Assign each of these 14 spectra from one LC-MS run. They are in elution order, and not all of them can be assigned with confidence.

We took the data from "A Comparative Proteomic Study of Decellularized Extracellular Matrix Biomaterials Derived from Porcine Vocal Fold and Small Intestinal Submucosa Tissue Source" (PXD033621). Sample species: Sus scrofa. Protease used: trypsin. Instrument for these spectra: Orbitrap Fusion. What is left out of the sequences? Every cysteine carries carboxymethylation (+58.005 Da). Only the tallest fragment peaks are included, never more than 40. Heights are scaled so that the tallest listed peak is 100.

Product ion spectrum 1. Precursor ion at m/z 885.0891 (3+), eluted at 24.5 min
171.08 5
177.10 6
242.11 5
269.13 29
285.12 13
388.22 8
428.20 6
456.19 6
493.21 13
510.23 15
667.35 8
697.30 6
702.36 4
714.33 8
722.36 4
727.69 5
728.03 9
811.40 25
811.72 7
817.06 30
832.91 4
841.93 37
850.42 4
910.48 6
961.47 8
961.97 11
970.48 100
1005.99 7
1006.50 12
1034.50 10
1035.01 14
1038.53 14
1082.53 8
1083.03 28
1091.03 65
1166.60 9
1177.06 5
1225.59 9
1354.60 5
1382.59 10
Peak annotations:
- 171.08: int(P(ox)G)
- 177.10: a2
- 242.11: int(P(ox)GA)
- 269.13: int(PGN)
- 285.12: int(GNP(ox))
- 456.19: b5-NH3
- 510.23: int(PGNP(ox)GA)
- 667.35: y7
- 697.30: b8-NH3
- 714.33: b8
- 811.40: y9
- 817.06: y28 3+
- 832.91: y19-H2O 2+
- 841.93: y19 2+
- 910.48: y10
- 961.47: y22-H2O 2+
- 961.97: y22-NH3 2+
- 970.48: y22 2+
- 1005.99: y23 2+
- 1006.50: y23 2+ 13C
- 1034.50: y24 2+
- 1035.01: y24 2+ 13C
- 1038.53: y12
- 1082.53: y25-NH3 2+
- 1091.03: y25 2+
- 1166.60: y13
Peptide call: GFPGNP(ox)GAP(ox)GSPGPAGHQGAVGSP(ox)GPAGPR (0.30)
Measured neutral mass: 2652.245 Da

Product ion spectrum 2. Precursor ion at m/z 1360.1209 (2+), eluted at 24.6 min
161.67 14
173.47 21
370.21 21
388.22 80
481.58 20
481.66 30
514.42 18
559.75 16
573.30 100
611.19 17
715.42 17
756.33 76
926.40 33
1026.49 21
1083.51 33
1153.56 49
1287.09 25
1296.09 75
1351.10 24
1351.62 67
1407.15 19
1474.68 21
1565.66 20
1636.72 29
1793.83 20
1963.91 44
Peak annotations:
- 370.21: y4-H2O
- 388.22: y4
- 573.30: y6
- 756.33: b8
- 926.40: b10
- 1026.49: y11
- 1083.51: y12
- 1153.56: y25 2+
- 1287.09: b29 2+
- 1296.09: y28 2+
- 1351.10: precursor-H2O 2+
- 1351.62: precursor-NH3 2+
- 1636.72: b18
- 1793.83: y20
- 1963.91: y22
Peptide call: GAP(ox)GDRGEP(ox)GPP(ox)GPAGFAGPP(ox)GADGQP(ox)GAK (0.35)
Measured neutral mass: 2718.227 Da

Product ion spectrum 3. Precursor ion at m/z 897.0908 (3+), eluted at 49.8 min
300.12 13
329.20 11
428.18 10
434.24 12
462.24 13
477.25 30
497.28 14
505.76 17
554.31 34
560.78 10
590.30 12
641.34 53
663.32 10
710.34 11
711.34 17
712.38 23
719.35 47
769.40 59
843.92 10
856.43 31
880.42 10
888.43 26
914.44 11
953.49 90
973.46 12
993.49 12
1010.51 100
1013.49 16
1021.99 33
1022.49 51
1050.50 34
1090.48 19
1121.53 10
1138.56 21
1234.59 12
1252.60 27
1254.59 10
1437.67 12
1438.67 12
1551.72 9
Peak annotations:
- 300.12: int(P(ox)GE)
- 329.20: y3
- 428.18: int(P(ox)GEQ)
- 434.24: a5
- 462.24: b5
- 477.25: y11 2+
- 497.28: y5
- 505.76: y12 2+
- 554.31: y6
- 560.78: y13-H2O 2+
- 590.30: b6
- 641.34: y7
- 710.34: y16-H2O 2+
- 712.38: y8
- 719.35: y16 2+
- 769.40: y9
- 856.43: y10
- 888.43: y20 2+
- 914.44: b10
- 953.49: y11
- 973.46: y22 2+
- 993.49: b11-H2O
- 1010.51: y12
- 1013.49: y23-NH3 2+
- 1021.99: y23 2+
- 1022.49: y23 2+ 13C
- 1050.50: y24 2+
- 1121.53: y13-NH3
- 1138.56: y13
- 1234.59: b14-H2O
- 1252.60: b14
- 1437.67: y16
- 1438.67: y16 13C
- 1551.72: b17
Peptide call: GFSGLQGPP(ox)GPPGSP(ox)GEQGPSGASGPAGPR (0.70)
Measured neutral mass: 2688.251 Da

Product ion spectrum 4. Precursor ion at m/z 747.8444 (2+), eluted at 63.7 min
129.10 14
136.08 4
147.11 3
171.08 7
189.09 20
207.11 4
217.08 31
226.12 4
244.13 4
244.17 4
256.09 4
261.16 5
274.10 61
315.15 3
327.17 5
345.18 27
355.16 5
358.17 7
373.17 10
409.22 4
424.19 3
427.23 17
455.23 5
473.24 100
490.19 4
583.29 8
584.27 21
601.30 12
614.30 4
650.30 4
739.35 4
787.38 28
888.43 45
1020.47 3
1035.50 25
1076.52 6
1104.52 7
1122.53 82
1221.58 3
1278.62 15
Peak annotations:
- 129.10: y1-H2O
- 147.11: y1
- 189.09: a2
- 217.08: b2
- 226.12: int(QP)
- 244.13: y3-NH3
- 256.09: b3-H2O
- 261.16: y3
- 274.10: b3
- 315.15: int(WQ)
- 345.18: a4
- 355.16: b4-H2O
- 358.17: y4-H2O
- 373.17: b4
- 455.23: y5-H2O
- 473.24: y5
- 583.29: y6-H2O
- 584.27: y6-NH3
- 601.30: y6
- 787.38: y7
- 888.43: y8
- 1035.50: y9
- 1104.52: y10-H2O
- 1122.53: y10
- 1221.58: y11
- 1278.62: y12
Peptide call: SEGVSFTWQPS(fo)GGK (0.90)
Measured neutral mass: 1493.674 Da

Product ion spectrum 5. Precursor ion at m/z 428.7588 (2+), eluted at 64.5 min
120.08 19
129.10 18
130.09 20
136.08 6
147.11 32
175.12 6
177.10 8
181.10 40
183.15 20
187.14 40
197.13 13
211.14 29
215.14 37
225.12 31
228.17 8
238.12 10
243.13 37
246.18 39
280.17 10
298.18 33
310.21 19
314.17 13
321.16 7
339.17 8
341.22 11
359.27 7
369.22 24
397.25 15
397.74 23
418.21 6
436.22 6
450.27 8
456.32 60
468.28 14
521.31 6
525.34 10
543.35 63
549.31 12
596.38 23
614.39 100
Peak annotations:
- 129.10: y1-H2O
- 130.09: y1-NH3
- 147.11: y1
- 183.15: int(PL-CO)
- 211.14: int(PL)
- 215.14: a2
- 225.12: b2-H2O
- 228.17: y2-H2O
- 243.13: b2
- 246.18: y2
- 280.17: int(SPL-H2O)
- 298.18: int(SPL)
- 310.21: int(PLV)
- 314.17: b3
- 359.27: y3
- 369.22: int(LASP)
- 397.25: int(SPLV)
- 456.32: y4
- 525.34: y5-H2O
- 543.35: y5
- 596.38: y6-H2O
- 614.39: y6
Peptide call: (fo)-TLASPLVK (0.85)
Measured neutral mass: 855.503 Da

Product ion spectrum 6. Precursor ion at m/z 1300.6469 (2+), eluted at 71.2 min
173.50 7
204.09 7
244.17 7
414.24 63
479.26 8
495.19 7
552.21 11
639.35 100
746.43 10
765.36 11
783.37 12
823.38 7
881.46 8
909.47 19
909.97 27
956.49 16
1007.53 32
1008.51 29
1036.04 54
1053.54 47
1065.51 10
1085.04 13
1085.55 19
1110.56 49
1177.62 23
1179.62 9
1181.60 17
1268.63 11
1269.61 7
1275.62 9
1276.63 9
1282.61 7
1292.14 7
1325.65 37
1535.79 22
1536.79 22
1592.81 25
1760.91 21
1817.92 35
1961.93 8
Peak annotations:
- 244.17: y2
- 414.24: y4
- 479.26: int(PVGPAG)
- 639.35: y7
- 765.36: b9-H2O
- 783.37: b9
- 909.47: y21 2+
- 909.97: y21 2+ 13C
- 956.49: y10
- 1007.53: y23 2+
- 1036.04: y24 2+
- 1053.54: y11
- 1065.51: b13
- 1110.56: y12
- 1181.60: y13
- 1268.63: y14
- 1292.14: precursor-NH3 2+
- 1325.65: y15
- 1535.79: y17
- 1536.79: y17 13C
- 1592.81: y18
- 1760.91: y20
- 1817.92: y21
- 1961.93: b23
Peptide call: GNDGSVGPVGPAGPIGSAGPP(ox)GFPGAP(ox)GPK (0.70)
Measured neutral mass: 2599.279 Da

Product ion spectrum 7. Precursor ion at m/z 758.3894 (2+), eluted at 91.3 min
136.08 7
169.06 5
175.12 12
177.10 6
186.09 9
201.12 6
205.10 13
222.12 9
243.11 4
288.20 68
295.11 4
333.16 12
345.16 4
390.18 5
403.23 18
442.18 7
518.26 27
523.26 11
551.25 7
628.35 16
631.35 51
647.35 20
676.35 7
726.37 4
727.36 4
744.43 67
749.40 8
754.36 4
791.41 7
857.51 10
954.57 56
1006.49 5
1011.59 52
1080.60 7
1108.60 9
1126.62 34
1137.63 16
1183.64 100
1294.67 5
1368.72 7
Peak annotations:
- 175.12: y1
- 177.10: a2
- 186.09: int(GQ)
- 205.10: b2
- 243.11: int(GQG)
- 288.20: y2
- 333.16: b3
- 390.18: b4
- 403.23: y3
- 518.26: y4
- 631.35: y5
- 647.35: y12-H2O 2+
- 676.35: y13-NH3 2+
- 744.43: y6
- 749.40: precursor-H2O 2+
- 754.36: b8-H2O
- 857.51: y7
- 954.57: y8
- 1011.59: y9
- 1108.60: y10-H2O
- 1126.62: y10
- 1183.64: y11
- 1294.67: y12-NH3
- 1368.72: y13
Peptide call: FGQGS(fo)GPILLDDLR (0.90)
Measured neutral mass: 1514.764 Da

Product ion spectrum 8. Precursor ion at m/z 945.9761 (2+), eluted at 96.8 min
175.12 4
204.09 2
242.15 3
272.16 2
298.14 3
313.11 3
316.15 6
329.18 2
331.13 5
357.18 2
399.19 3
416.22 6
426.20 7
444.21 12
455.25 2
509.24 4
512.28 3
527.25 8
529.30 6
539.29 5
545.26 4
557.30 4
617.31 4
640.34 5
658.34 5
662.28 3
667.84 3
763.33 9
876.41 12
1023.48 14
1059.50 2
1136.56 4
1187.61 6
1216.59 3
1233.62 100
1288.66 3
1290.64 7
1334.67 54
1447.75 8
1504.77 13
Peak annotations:
- 175.12: y1
- 242.15: int(AGI)
- 272.16: int(GIT)
- 298.14: b3-H2O
- 316.15: b3
- 331.13: int(SDAG)
- 357.18: int(DAGI)
- 416.22: a5
- 426.20: b5-H2O
- 444.21: b5
- 529.30: a6
- 539.29: b6-H2O
- 557.30: b6
- 617.31: y10 2+
- 640.34: b7-H2O
- 658.34: b7
- 662.28: y5
- 667.84: y11 2+
- 763.33: y6
- 876.41: y7
- 1023.48: y8
- 1136.56: y9
- 1216.59: y10-NH3
- 1233.62: y10
- 1334.67: y11
- 1447.75: y12
- 1504.77: y13
Peptide call: LSDAGITPLFLTS(fo)QEDR (0.85)
Measured neutral mass: 1889.938 Da

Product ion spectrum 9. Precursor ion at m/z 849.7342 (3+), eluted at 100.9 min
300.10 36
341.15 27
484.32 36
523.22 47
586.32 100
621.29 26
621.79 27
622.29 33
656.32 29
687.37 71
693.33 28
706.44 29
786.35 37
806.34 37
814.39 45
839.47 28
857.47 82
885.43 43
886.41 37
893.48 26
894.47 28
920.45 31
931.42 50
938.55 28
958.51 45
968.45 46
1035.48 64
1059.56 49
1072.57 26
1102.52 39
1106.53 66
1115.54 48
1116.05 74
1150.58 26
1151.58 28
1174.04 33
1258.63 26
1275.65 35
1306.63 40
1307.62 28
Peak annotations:
- 341.15: int(PDQ)
- 586.32: y5
- 687.37: y6
- 839.47: y8-H2O
- 857.47: y8
- 958.51: y9
- 1035.48: y19-NH3 2+
- 1059.56: y10
- 1258.63: y12-NH3
- 1275.65: y12
Peptide call: TTEECLAYFGVSETTGLTPDQVK (0.85)
Measured neutral mass: 2546.181 Da

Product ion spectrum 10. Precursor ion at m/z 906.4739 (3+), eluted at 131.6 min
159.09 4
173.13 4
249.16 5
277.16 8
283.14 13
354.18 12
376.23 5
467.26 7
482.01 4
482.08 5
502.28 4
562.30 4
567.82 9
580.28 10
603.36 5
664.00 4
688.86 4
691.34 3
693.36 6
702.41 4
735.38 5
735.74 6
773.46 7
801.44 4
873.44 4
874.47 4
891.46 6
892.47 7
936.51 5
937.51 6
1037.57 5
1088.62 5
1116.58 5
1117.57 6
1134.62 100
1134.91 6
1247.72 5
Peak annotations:
- 159.09: immonium W
- 249.16: a2
- 277.16: b2
- 283.14: int(PGQ)
- 354.18: int(PGQA)
- 376.23: b3
- 467.26: int(PGQAI)
- 562.30: b4
- 567.82: y10 2+
- 580.28: int(PEPGQA)
- 603.36: y5
- 691.34: b5
- 702.41: y6
- 773.46: y7
- 873.44: b7-H2O
- 891.46: b7
- 936.51: y8
- 937.51: y8 13C
- 1037.57: y9
- 1117.57: b9
- 1134.62: y10
- 1247.72: y11
Peptide call: YLVWESLPEPGQAIPTYAVTS(fo)VLR (0.65) / YLVWESLPEPGQAIPTYAVT(fo)SVLR (0.25)
Positional isomers that this scan does not fully resolve.
Measured neutral mass: 2716.400 Da

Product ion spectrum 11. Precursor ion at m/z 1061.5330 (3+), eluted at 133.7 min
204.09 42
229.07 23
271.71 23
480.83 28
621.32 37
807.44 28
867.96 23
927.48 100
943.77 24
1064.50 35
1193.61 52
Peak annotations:
- 621.32: y5
- 807.44: y7
- 927.48: b8
- 1193.61: y10
Peptide call: HMPSVYVLPPAPEELSLQEWASVTCLVK isolated at M+1 (0.45) / HMPSVYVLPPAPEELSLQ(deam)EWASVTCLVK (0.15)
Deamidation and a 13C precursor both add about 1 Da.
Measured neutral mass: 3181.577 Da (M+1 peak)

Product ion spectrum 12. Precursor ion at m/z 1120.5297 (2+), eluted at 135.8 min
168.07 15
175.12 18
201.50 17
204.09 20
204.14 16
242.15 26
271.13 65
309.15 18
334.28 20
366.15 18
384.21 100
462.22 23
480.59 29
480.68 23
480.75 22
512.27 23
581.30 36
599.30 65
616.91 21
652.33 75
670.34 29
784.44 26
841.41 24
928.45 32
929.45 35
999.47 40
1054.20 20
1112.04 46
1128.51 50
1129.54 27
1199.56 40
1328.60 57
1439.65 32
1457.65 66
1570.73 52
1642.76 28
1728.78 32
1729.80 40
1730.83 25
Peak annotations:
- 204.14: y2
- 242.15: int(LQ)
- 271.13: b2
- 384.21: b3
- 462.22: y4
- 512.27: b4
- 581.30: b5-H2O
- 599.30: b5
- 652.33: b6-H2O
- 670.34: b6
- 841.41: y7
- 928.45: y8
- 929.45: y8 13C
- 999.47: y9
- 1112.04: precursor-NH3 2+
- 1128.51: y10
- 1199.56: y11
- 1328.60: y12
- 1439.65: y13-H2O
- 1457.65: y13
- 1570.73: y14
- 1728.78: y16
- 1729.80: y16 13C
Peptide call: (fo)-LELQSALEEAEASLEHEEGK (0.90)
Measured neutral mass: 2239.045 Da

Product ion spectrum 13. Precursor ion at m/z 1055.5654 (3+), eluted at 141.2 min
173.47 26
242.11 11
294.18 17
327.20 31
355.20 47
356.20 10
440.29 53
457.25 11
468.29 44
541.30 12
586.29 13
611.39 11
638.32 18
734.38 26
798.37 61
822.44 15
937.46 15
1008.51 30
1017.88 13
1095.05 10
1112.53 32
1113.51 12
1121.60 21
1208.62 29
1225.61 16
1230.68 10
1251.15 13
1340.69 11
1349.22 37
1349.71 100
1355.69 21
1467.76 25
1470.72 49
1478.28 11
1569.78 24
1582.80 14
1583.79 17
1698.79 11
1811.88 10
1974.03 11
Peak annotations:
- 242.11: int(PSG)
- 294.18: y2
- 327.20: a4
- 355.20: b4
- 440.29: a5
- 457.25: y3
- 468.29: b5
- 586.29: y4
- 734.38: y12 2+
- 798.37: y6
- 1017.88: y27 3+
- 1112.53: y9
- 1225.61: y10
- 1251.15: y21 2+
- 1340.69: y23-NH3 2+
- 1349.22: y23 2+
- 1349.71: y23 2+ 13C
- 1467.76: y12
- 1582.80: y13
Peptide call: LPSGLPVSLLTLYLDN(deam)NKISNIPDEYFK (0.85)
Measured neutral mass: 3163.674 Da

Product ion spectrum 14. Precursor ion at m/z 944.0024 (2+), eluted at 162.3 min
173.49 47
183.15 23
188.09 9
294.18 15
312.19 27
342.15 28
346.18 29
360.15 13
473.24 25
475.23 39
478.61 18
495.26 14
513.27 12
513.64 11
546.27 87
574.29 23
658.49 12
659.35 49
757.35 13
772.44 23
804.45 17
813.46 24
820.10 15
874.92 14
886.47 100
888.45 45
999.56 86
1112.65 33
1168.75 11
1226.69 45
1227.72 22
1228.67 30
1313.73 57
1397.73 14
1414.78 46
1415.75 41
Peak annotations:
- 294.18: int(PLT-H2O)
- 312.19: int(PLT)
- 342.15: b3-H2O
- 346.18: y3
- 360.15: b3
- 473.24: b4
- 475.23: y4
- 513.27: int(PLTSN)
- 546.27: y5
- 574.29: b5
- 659.35: y6
- 757.35: b7-H2O
- 772.44: y7
- 804.45: y15-NH3 2+
- 886.47: y8
- 888.45: b8
- 999.56: y9
- 1112.65: y10
- 1226.69: y11
- 1228.67: b11
- 1313.73: y12
- 1397.73: y13-NH3
- 1414.78: y13
Peptide call: (fo)-FSPLTSNLINLLAENGR (0.80) / FS(fo)PLTSNLINLLAENGR (0.10)
Positional isomers that this scan does not fully resolve.
Measured neutral mass: 1885.990 Da